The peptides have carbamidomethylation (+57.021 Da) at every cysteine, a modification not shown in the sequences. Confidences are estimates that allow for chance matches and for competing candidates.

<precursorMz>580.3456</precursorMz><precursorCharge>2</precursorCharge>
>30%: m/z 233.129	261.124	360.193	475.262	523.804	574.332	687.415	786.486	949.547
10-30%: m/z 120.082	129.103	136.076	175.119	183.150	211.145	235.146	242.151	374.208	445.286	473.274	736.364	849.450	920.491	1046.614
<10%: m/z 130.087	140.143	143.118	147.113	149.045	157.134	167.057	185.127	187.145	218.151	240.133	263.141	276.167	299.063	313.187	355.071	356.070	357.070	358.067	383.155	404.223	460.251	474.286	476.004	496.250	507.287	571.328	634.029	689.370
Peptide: IPYVIVAQTR
Probability: 99%
Calculated monoisotopic mass: 1158.6761 Da; Error: +0.5 ppm; Explained intensity: 73%; Cleavages seen: 9 of 9
Interpreted peaks: y1 = 175.119, y2 = 276.167, y3 = 404.223, y4 = 475.262, y5 = 574.332, y6 = 687.415, y7 = 786.486, y8 = 949.547, y9(2+) = 523.804, b2 = 211.145, b3 = 374.208, b4 = 473.274, a2 = 183.150, internal PY-CO = 233.129, internal YV-CO = 235.146, internal PY = 261.124, internal YV = 263.141, internal PYV = 360.193, immonium Y = 136.076

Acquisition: Proteins were proteolysed with trypsin. Fragmentation was carried out by HCD, with LTQ Orbitrap Elite as the instrument.